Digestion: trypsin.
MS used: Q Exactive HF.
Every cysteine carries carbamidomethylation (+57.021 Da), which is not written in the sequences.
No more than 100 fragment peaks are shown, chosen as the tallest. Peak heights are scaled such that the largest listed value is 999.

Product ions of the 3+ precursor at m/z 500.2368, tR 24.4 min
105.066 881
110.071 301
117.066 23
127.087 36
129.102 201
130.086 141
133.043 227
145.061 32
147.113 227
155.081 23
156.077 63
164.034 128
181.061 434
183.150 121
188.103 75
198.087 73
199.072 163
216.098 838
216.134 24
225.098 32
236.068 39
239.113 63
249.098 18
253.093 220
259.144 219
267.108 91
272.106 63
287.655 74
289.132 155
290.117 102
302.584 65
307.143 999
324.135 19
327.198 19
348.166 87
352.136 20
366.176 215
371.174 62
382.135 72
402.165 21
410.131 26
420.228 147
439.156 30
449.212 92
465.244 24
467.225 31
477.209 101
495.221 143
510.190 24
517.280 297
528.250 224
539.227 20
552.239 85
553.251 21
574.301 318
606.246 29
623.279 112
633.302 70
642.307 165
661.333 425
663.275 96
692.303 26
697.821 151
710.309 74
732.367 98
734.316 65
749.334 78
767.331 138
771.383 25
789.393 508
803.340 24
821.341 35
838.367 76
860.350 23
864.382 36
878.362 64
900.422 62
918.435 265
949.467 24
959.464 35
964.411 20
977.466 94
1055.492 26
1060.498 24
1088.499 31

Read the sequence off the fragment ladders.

Converting the precursor at m/z 500.2368 (3+) to neutral mass gives 1497.689 Da.

y ladder, read from the C-terminal end, beginning with water plus a proton (19.018):
y1 147.113: +128.095 = K
y2 307.143: +160.030 = C(+57.02)
y3 420.228: +113.085 = L/I
y4 517.280: +97.052 = P
y5 574.301: +57.021 = G
y6 661.333: +87.032 = S
y7 732.367: +71.034 = A
y8 789.393: +57.026 = G
y9 918.435: +129.042 = E
y10 1055.492: +137.057 = H
Delta mass, final y ion to intact peptide (MH+): 443.20 = a gap, not read here

Beginning at a proton (1.007), read the b ions from the N-terminus:
b2 216.098: +215.091 = a gap that fits N + T, or Q + S (order open)
b? 710.309: +494.211 = a gap, not read here
b? 767.331: +57.022 = G
b? 838.367: +71.036 = A

Given the precursor mass, the b ion at 216.098 and the y ion at 1055.492 break bonds that are 228.11 apart: a gap that fits D + L/I, or E + V, or M + P (order open)

Reading, N- to C-terminus: <215.091><228.11>HEGASGPLCK (unresolved stretches are given as masses). Leu and Ile weigh the same, so both are written L.

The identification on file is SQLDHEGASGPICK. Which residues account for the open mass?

SQ accounts for the 215.091 gap (calc. 215.091).
LD accounts for the 228.11 gap (calc. 228.111).
Its calculated mass is 1497.688 Da, and the precursor gives 1497.689.

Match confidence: 99%
Ion assignments: 307.143 y2, 216.098 b2, 789.393 y8, 661.333 y6, 574.301 y5, 110.071 Imm-H, 517.280 y4, 918.435 y9, 133.043 Imm-C(cam), 147.113 y1, 528.250 y10++, 253.093 internal DH, 259.144 y4++, 366.176 internal LDH, 129.102 y1-H2O, 642.307 y12++, 199.072 b2-NH3, 289.132 y2-H2O, 697.821 y13-NH3++, 420.228 y3, 495.221 internal LDHE, 130.086 y1-NH3, 767.331 b7, 290.117 y2-NH3, 732.367 y7, 267.108 internal HE, 838.367 b8, 188.103 a2, 287.655 y5++, 710.309 b6, 198.087 b2-H2O, 382.135 internal DHE, 633.302 y12-H2O++, 239.113 internal HE-CO, 371.174 internal PIC, 900.422 y9-H2O, 127.087 internal GP-CO, 821.341 b8-NH3, 225.098 internal DH-CO, 145.061 internal SG, 439.156 internal DHEG, 1055.492 y10, 692.303 b6-H2O, 771.383 y8-H2O, 155.081 internal GP, 117.066 internal SG-CO, 964.411 b10-H2O, 249.098 internal HE-H2O